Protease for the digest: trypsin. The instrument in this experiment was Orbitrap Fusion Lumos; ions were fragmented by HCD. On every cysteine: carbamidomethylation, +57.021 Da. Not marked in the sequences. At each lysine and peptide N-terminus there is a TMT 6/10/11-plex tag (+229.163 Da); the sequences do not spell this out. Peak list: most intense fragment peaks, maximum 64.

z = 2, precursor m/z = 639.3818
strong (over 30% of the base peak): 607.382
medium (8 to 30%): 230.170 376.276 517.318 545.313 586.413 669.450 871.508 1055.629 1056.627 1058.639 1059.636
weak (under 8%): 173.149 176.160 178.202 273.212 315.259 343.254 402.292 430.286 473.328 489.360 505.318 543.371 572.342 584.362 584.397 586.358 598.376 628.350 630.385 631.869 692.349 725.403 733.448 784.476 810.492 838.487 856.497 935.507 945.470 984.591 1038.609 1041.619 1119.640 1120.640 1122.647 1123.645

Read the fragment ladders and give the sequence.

From precursor m/z 639.3818 and charge 2+, the neutral mass comes to 1276.749 Da.

Reading the y ions from the C-terminus, with water plus a proton (19.018) as the start:
y1 376.276: +357.258 = K(+229.16)
y2 489.360: +113.084 = L/I
y3 586.413: +97.053 = P
y4 733.448: +147.035 = M(+15.99)
y6 935.507: +202.059 = perhaps A + M, or D + S (order unknown)
Remainder from the last y ion to MH+: 342.25 = L/I with the terminal +229.16

b ladder, starting at 1.007 for a proton, read from the N-terminus:
b1 343.254: +342.247 = L/I with the terminal +229.16
b2 430.286: +87.032 = S
b3 545.313: +115.027 = D
b4 692.349: +147.036 = M(+15.99)
Spacing between the final b ion and MH+ minus water: 567.40 = a stretch of undetermined residues

This spectrum was matched to LSDM[+15.9949]PLK, which has a computed mass of 1276.747 Da. The masses do not tell L from I, so that choice is not read from the ladders.

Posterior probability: 99%
Matched peaks:
m/z 607.382: precursor-CH4SO(2+)
m/z 545.313: b3
m/z 669.450: y4-CH4SO
m/z 230.170: cleaved tag
m/z 586.413: y3
m/z 871.508: y6-CH4SO
m/z 376.276: y1
m/z 517.318: a3
m/z 343.254: b1
m/z 315.259: a1
m/z 628.350: b4-CH4SO
m/z 430.286: b2
m/z 784.476: y5-CH4SO
m/z 838.487: b6-CH4SO
m/z 733.448: y4
m/z 402.292: a2
m/z 692.349: b4
m/z 489.360: y2
m/z 725.403: b5-CH4SO
m/z 935.507: y6